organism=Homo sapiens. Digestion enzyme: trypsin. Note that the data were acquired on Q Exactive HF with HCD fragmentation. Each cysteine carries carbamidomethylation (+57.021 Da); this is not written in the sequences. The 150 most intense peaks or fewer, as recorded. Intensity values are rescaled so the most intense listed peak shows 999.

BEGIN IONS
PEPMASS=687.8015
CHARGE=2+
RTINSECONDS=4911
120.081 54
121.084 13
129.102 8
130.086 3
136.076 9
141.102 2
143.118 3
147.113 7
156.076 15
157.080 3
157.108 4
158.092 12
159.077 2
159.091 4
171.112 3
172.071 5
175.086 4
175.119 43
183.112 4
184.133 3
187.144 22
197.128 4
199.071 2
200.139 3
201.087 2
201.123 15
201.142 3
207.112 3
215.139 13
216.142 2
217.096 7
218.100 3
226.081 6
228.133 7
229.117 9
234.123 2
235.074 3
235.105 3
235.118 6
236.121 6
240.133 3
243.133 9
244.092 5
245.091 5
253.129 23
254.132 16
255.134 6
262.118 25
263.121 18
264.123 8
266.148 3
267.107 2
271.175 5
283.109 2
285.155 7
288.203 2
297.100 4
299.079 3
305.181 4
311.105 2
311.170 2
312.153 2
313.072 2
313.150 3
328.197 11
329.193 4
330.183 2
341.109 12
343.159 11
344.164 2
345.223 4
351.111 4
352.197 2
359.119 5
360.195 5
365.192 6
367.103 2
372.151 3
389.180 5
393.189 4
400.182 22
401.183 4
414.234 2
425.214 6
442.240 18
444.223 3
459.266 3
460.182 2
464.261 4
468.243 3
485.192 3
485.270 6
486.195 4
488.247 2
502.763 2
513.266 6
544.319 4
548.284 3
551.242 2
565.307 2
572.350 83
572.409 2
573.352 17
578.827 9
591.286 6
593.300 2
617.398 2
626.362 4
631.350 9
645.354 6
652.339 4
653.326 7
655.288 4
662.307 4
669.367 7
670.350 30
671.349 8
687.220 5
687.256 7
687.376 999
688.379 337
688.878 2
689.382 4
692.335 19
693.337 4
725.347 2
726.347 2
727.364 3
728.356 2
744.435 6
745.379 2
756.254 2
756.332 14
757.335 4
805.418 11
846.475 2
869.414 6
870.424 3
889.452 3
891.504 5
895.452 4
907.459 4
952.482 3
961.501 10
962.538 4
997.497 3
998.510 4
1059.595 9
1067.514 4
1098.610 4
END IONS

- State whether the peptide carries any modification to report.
  Yes. Mods: oxidation on M10.

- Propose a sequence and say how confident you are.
  ENDFLTFDAM[Oxidation]R (prob. 0.99)

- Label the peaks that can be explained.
  Imm-F = 120.081 | Imm-F iso1 = 121.084 | y1-H2O = 157.108 | y1-NH3 = 158.092 | y1 = 175.119 | b2-H2O = 226.081 | b2 = 244.092 | y3-CH4SO = 329.193 | b3-H2O = 341.109 | b3 = 359.119 | y3 = 393.189 | y5-CH4SO = 591.286 | y5 = 655.288 | y6-CH4SO = 692.335 | y6-CH4SO iso1 = 693.337 | y6 = 756.332 | y6 iso1 = 757.335 | y7-CH4SO = 805.418 | y7 = 869.414 | y7 iso1 = 870.424 | y8-CH4SO = 952.482 | y9-CH4SO = 1067.514
Apparently also in the isolation window: VQHVVQESPPAFLSGLAQR/3 at m/z 688.37, with b2 = 228.133 | b3 = 365.192 | b4 = 464.261 | y5 = 544.319 | y6 = 631.350 | y7 = 744.435 | y8 = 891.504 | b8 = 907.459 | y9 = 962.538 | y10 = 1059.595